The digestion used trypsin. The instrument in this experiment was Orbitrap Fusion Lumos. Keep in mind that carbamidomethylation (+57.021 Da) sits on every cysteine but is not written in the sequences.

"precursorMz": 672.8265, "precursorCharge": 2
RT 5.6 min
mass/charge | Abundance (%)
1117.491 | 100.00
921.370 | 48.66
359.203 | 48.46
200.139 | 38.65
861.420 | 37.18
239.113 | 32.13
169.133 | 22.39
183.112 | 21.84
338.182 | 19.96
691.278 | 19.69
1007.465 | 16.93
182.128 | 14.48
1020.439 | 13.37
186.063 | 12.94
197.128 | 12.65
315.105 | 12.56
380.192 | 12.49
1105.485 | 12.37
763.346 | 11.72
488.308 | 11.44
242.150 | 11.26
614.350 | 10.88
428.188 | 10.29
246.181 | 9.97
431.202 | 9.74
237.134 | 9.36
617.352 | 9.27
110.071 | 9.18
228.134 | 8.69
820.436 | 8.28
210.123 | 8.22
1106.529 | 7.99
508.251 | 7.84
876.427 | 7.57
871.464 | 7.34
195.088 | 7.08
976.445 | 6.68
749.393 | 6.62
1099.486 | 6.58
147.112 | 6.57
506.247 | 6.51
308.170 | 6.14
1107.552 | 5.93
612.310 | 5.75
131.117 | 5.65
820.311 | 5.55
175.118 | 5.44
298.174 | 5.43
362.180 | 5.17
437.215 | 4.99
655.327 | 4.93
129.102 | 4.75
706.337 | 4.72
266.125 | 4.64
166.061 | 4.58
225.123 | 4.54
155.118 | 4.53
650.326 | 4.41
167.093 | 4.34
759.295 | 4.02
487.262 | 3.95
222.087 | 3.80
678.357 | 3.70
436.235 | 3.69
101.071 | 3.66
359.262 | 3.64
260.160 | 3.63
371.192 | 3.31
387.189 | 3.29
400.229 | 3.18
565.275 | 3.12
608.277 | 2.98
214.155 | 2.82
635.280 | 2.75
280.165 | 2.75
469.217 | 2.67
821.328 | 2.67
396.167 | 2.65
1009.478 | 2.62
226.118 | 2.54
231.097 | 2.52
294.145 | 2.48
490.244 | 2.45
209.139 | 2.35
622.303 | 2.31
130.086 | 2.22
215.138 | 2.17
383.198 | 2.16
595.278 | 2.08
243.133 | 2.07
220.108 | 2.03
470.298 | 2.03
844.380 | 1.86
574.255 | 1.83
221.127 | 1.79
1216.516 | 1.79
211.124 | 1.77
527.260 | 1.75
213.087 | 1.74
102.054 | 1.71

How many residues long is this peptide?
Number of residues: 12.

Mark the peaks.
{"147.112": "y1", "506.247": "y4", "635.280": "y5", "706.337": "y6", "763.346": "y7", "876.427": "y8", "1007.465": "y9", "1106.529": "y10", "622.303": "y11 2+", "239.113": "b2", "338.182": "b3", "469.217": "b4", "129.102": "y1-H2O", "130.086": "y1-NH3", "387.189": "y3-H2O", "102.054": "immonium E", "110.071": "immonium H"}

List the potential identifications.
THVMLGAETEEK
Match confidence: high
Likely co-fragmented peptide: LQEDPNYSPQR (2+), giving y1 175.118, b2 242.150, b3 371.192, y3 400.229, y4 487.262, y5 650.326, y7 861.420, y8 976.445, y9 1105.485